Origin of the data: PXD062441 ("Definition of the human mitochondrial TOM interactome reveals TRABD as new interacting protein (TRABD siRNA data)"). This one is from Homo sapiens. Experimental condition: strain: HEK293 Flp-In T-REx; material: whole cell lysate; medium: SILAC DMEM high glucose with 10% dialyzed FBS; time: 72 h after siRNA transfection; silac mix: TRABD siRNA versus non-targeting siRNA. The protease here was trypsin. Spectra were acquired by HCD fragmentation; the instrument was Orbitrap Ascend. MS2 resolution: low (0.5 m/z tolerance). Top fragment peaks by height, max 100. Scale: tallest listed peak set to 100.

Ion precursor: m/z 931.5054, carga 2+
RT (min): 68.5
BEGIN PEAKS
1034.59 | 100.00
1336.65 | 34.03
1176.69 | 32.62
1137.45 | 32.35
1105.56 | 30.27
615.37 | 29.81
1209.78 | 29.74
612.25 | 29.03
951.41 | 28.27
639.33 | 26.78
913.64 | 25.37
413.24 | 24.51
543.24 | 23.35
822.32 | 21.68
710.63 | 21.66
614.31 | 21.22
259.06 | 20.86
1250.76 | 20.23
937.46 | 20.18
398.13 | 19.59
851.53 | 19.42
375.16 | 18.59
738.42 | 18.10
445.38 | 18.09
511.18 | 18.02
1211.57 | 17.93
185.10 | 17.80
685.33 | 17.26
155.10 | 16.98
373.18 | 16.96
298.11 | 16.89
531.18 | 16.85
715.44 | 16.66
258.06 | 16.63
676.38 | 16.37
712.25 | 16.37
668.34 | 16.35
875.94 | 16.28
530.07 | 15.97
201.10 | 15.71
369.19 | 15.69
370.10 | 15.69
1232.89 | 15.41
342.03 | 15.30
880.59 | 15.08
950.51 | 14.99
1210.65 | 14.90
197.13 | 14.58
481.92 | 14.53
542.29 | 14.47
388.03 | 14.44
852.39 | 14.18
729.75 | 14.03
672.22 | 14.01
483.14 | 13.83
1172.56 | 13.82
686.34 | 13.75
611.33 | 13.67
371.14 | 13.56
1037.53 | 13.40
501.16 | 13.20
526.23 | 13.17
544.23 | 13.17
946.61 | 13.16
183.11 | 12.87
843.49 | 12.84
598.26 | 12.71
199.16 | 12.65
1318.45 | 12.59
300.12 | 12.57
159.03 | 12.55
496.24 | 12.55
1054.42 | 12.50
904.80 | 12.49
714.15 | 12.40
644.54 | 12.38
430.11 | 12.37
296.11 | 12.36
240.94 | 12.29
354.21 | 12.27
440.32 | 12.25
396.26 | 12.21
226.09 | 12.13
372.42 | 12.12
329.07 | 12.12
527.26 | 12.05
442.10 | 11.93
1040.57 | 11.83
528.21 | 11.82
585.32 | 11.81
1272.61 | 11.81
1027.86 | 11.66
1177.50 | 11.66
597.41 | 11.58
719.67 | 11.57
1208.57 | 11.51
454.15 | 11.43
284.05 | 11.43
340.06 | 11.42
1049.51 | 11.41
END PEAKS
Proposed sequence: ALLDLC[Carbamidomethyl]AAPGGWLQVAAK[Label:13C(6)15N(2)] (prob. 99%)
Modified residues: carbamidomethylation on C6 and a heavy SILAC label on K18
Chemical formula: C78[13C]6H136N20[15N]2O23S
Calculated monoisotopic mass: 1861.0011 Da
Explained intensity: 23%
Backbone bonds with an ion: 12 of 17
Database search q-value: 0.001
From protein: pre-rRNA 2'-O-ribose RNA methyltransferase FTSJ3 (FTSJ3, Q8IY81)
Protein positions: 47-64
Species: Homo sapiens
Observed mass: 1860.996 Da
Order not fixed by the main ion series: A1-L2, G11-Q14, V15-A16
What each peak is: 155.10 [y1]; 159.03 [immonium W]; 185.10 [b2]; 226.09 [y2]; 298.11 [b3]; 396.26 [y4]; 413.24 [b4]; 526.23 [b5]; 668.34 [b6-H2O]; 686.34 [b6]; 880.59 [y8]; 937.46 [y9]; 1034.59 [y10]; 1105.56 [y11]; 1176.69 [y12]; 1177.50 [y12 isotope]; 1336.65 [y13]